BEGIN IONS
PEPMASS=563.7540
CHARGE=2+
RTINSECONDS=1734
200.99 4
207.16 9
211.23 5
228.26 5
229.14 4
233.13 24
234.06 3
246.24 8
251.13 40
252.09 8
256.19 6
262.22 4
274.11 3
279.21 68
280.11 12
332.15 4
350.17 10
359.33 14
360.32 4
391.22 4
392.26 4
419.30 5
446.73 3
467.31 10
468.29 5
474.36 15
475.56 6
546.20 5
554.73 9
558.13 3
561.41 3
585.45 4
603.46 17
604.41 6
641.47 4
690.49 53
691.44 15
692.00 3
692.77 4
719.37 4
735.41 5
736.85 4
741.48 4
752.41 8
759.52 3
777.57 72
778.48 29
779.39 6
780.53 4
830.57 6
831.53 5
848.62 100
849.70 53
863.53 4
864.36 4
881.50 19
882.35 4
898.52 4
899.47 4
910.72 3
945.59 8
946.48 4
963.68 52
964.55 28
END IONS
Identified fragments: 228.26 y2-H2O; 246.24 y2; 251.13 a2; 279.21 b2; 350.17 b3; 359.33 y3; 360.32 y3 isotope; 419.30 b4-H2O; 474.36 y4; 554.73 precursor-H2O++; 585.45 y5-H2O; 603.46 y5; 604.41 y5 isotope; 690.49 y6; 691.44 y6 isotope; 759.52 y7-H2O; 777.57 y7; 778.48 y7 isotope; 830.57 y8-H2O; 848.62 y8; 849.70 y8 isotope; 863.53 b8-H2O; 881.50 b8; 882.35 b8 isotope; 945.59 y9-H2O; 963.68 y9; 964.55 y9 isotope
Call: YDASSEDIAR
Assignment confidence: secure, 99%
Molecular formula: C46H71N13O20
Calculated monoisotopic mass: 1125.4938 Da
Precursor mass error: -0.3 ppm
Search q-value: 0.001
Peptide ends: one end was not made by the enzyme
Residues whose order the peaks leave open: A9-R10

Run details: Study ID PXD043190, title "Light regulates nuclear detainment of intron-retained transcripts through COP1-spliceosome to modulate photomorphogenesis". Source species: Arabidopsis thaliana. Sample details: genotype: DCS4 overexpression (Flag tag); treatment: immunoprecipitation bait DCS4 (Flag tag). The sample was digested using trypsin. Tandem mass spectra were obtained on Orbitrap Fusion by means of HCD fragmentation. MS2 resolution: low (0.5 m/z tolerance).